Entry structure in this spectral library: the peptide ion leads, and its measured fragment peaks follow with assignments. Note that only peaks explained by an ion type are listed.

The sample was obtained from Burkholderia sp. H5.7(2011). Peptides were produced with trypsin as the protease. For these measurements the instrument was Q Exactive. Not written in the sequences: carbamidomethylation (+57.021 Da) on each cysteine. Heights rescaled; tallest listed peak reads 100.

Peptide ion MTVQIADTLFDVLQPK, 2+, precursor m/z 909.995
  129.1024  43 [y1-H2O]
  147.1131  15 [y1]
  205.1011  14 [a2]
  215.0856  60 [b2-H2O]
  226.1553  9 [y2-H2O]
  233.0965  59 [b2]
  244.1656  100 [y2]
  314.1534  54 [b3-H2O]
  329.1822  29 [TVQ internal]
  341.2189  11 [VQI internal]
  354.2151  15 [y3-H2O]
  355.1970  15 [y3-NH3]
  362.1686  9 [FDV internal]
  372.2244  14 [y3]
  460.2210  40 [b4]
  485.3093  13 [y4]
  584.3750  11 [y5]
  846.4656  26 [y7]
  860.4297  9 [b8]
  959.5536  10 [y8]
  1175.6168  14 [y10]
  1246.6814  48 [y11]
Reliability: high, 99%

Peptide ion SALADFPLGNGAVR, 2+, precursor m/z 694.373
  120.0812  11 [imm F]
  131.0818  6 [a2]
  157.1339  10 [AL-CO internal]
  159.0767  12 [b2]
  175.1193  8 [y1]
  185.1289  11 [AL internal]
  254.1507  3 [b3-H2O]
  268.1666  5 [PLG internal]
  272.1604  25 [b3]
  300.1561  17 [LAD internal]
  325.1882  2 [b4-H2O]
  343.1988  5 [b4]
  371.1926  4 [ALAD internal]
  392.2282  8 [y8++]
  440.2119  5 [b5-H2O]
  458.2236  6 [b5]
  465.7614  3 [y9++]
  516.2866  2 [y5]
  573.3113  12 [y6]
  686.3958  10 [y7]
  766.4193  4 [y8-NH3]
  783.4486  100 [y8]
  930.5168  34 [y9]
  1045.5452  31 [y10]
  1116.5823  21 [y11]
Reliability: high, 99%

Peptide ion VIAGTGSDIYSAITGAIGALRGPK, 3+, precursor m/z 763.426
  157.1328  4 [IA-CO internal]
  185.1278  5 [IA internal]
  185.1642  100 [a2]
  213.1594  50 [b2]
  242.1477  4 [IAG internal]
  284.1980  4 [b3]
  457.2825  3 [y4]
  656.3823  6 [y14++]
  698.4290  24 [y7]
  737.9193  21 [y15++]
  794.4544  5 [y16++]
  794.9631  6 [y16++ iso1]
  811.5068  14 [y8]
  851.9653  14 [y17++]
  924.0026  28 [y19++]
  939.5739  26 [y10]
  974.5184  15 [y20++]
  994.5189  5 [y21-NH3++]
  1003.0366  41 [y21++]
  1029.5411  15 [y22-H2O++]
  1038.5543  81 [y22++]
  1040.6235  33 [y11]
  1153.7096  18 [y12]
  1224.7261  13 [y13]
  1311.7762  25 [y14]
  1474.8198  18 [y15]
Reliability: high, 99%

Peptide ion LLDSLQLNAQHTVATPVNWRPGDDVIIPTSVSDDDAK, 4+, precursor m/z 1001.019
  316.1502  6 [y3-NH3]
  333.1770  3 [y3]
  342.2028  11 [b3]
  411.2236  9 [b4-H2O]
  429.2371  12 [b4]
  444.2066  3 [DSLQ internal]
  448.2083  6 [y4]
  514.3243  7 [a5]
  517.7355  26 [y10++]
  542.3205  4 [b5]
  650.2638  16 [y6]
  670.3740  6 [b6]
  836.3579  13 [y8]
  937.4077  10 [y9]
  1016.4602  8 [y10-H2O]
  1034.4669  100 [y10]
  1073.5441  12 [y30+++]
  1100.5316  6 [y20++]
  1111.2181  7 [y31+++]
  1111.5532  17 [y31+++ iso1]
  1141.5652  3 [y21-NH3++]
  1147.5676  12 [y11]
  1153.9114  6 [y32+++]
  1154.2390  15 [y32+++ iso1]
  1191.5852  7 [y33+++]
  1198.6055  29 [y22++]
  1220.6069  14 [y34+++]
  1258.9493  28 [y35+++]
  1284.6364  18 [y24++]
  1296.6719  4 [y36+++]
  1334.1587  12 [y25++]
  1359.6760  8 [y13]
  1362.7008  14 [b25-NH3++]
  1371.2094  26 [b25++]
  1384.7057  10 [y26++]
  1453.2159  7 [y27++]
  1474.7131  7 [y14]
  1475.7467  6 [b27-NH3++]
Reliability: high, 99%